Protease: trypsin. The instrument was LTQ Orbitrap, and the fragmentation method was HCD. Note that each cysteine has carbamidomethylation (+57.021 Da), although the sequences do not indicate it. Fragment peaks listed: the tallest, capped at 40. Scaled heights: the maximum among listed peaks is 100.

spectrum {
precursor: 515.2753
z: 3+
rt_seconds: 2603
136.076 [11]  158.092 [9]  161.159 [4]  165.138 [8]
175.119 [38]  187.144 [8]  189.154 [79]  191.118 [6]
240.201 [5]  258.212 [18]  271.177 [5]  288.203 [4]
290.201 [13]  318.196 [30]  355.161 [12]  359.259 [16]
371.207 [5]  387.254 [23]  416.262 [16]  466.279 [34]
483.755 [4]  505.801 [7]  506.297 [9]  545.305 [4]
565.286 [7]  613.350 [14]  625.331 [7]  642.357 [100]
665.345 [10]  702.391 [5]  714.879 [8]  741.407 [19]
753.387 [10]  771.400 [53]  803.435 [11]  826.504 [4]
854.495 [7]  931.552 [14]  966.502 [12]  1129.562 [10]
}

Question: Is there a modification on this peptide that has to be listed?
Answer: Yes, namely dimethylation on the N-terminus and dimethylation on K10.

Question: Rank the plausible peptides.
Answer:
  [+28.0313]-SVSLYYTGEK[+28.0313]GQR	90%

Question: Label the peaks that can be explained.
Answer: [(136.076, "imm. Y"), (158.092, "y1-NH3"), (175.119, "y1"), (187.144, "a2"), (483.755, "y8^2"), (565.286, "y9^2"), (665.345, "y11^2"), (702.391, "y6"), (714.879, "y12^2"), (803.435, "y7"), (966.502, "y8"), (1129.562, "y9")]

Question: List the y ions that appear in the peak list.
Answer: y1, y6, y7, y8, y9, y11 and y12.

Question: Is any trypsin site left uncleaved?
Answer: There are none.